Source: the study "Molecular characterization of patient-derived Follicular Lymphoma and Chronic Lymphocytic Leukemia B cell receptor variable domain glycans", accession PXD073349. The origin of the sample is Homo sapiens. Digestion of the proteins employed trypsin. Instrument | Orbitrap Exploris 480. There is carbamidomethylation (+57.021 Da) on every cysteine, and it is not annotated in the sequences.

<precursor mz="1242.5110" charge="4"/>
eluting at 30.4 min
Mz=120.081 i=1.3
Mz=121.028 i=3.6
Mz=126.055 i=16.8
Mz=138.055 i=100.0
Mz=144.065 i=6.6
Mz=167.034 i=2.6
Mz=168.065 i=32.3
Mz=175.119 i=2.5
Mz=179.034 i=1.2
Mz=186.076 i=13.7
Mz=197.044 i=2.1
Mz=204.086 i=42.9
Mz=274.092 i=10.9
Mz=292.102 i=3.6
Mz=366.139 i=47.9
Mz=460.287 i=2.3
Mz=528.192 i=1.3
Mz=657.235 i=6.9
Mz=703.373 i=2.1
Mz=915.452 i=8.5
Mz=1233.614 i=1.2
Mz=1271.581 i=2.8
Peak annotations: none
Likeliest peptide: no peptide assigned